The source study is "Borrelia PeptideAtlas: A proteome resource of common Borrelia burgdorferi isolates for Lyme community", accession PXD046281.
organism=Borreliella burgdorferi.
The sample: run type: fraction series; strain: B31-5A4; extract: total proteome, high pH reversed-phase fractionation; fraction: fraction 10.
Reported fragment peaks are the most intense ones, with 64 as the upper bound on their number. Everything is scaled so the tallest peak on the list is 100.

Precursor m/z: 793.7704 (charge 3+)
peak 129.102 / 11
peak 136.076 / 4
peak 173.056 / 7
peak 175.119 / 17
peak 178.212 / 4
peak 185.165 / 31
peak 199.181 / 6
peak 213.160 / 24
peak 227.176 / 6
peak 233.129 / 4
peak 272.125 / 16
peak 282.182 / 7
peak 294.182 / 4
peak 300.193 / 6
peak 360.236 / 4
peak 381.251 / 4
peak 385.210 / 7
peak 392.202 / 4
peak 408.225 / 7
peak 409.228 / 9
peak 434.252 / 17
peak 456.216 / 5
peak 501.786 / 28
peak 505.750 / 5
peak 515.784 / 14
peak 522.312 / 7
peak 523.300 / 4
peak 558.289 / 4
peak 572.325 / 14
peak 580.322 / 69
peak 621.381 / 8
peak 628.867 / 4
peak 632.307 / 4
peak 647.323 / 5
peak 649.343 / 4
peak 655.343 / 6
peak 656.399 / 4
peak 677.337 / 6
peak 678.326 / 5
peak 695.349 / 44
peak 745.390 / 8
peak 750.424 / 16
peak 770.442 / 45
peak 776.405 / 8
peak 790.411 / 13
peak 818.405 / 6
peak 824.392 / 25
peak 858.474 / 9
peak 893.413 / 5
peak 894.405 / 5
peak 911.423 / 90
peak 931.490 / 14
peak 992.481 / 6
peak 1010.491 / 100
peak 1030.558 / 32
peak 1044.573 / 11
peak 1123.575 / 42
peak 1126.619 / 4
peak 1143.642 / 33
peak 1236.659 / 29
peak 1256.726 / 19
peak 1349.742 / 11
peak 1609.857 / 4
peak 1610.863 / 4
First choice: VLSVKENPYLLIVSEN(deam)GYGKR (0.99)
Calculated monoisotopic mass: 2378.2846 Da | Precursor mass error: +2.0 ppm | Measured neutral mass: 2378.289 Da | Residues whose order the peaks leave open: V1-L2, V4-E6, G19-K20
Ion assignments:
peak 129.102 / 11 "?"
peak 136.076 / 4 "Y immonium"
peak 173.056 / 7 "internal-N(deam)G"
peak 175.119 / 17 "y1"
peak 178.212 / 4 "?"
peak 185.165 / 31 "a2"
peak 199.181 / 6 "internal-LL-CO"
peak 213.160 / 24 "b2"
peak 227.176 / 6 "internal-LL"
peak 233.129 / 4 "?"
peak 272.125 / 16 "?"
peak 282.182 / 7 "b3-H2O"
peak 294.182 / 4 "?"
peak 300.193 / 6 "b3"
peak 360.236 / 4 "y3"
peak 381.251 / 4 "b4-H2O"
peak 385.210 / 7 "?"
peak 392.202 / 4 "?"
peak 408.225 / 7 "?"
peak 409.228 / 9 "?"
peak 434.252 / 17 "b8²⁺"
peak 456.216 / 5 "y8²⁺"
peak 501.786 / 28 "?"
peak 505.750 / 5 "y9²⁺"
peak 515.784 / 14 "b9²⁺"
peak 522.312 / 7 "?"
peak 523.300 / 4 "y4"
peak 558.289 / 4 "?"
peak 572.325 / 14 "b10²⁺"
peak 580.322 / 69 "y5"
peak 621.381 / 8 "?"
peak 628.867 / 4 "b11²⁺"
peak 632.307 / 4 "?"
peak 647.323 / 5 "?"
peak 649.343 / 4 "?"
peak 655.343 / 6 "?"
peak 656.399 / 4 "b6"
peak 677.337 / 6 "?"
peak 678.326 / 5 "y6-NH3"
peak 695.349 / 44 "y6"
peak 745.390 / 8 "?"
peak 750.424 / 16 "?"
peak 770.442 / 45 "b7"
peak 776.405 / 8 "?"
peak 790.411 / 13 "?"
peak 818.405 / 6 "?"
peak 824.392 / 25 "y7"
peak 858.474 / 9 "?"
peak 893.413 / 5 "y8-H2O"
peak 894.405 / 5 "y8-NH3"
peak 911.423 / 90 "y8"
peak 931.490 / 14 "?"
peak 992.481 / 6 "y9-H2O"
peak 1010.491 / 100 "y9"
peak 1030.558 / 32 "b9"
peak 1044.573 / 11 "?"
peak 1123.575 / 42 "y10"
peak 1126.619 / 4 "b10-NH3"
peak 1143.642 / 33 "b10"
peak 1236.659 / 29 "y11"
peak 1256.726 / 19 "b11"
peak 1349.742 / 11 "y12"
peak 1609.857 / 4 "y14"
peak 1610.863 / 4 "y14 isotope"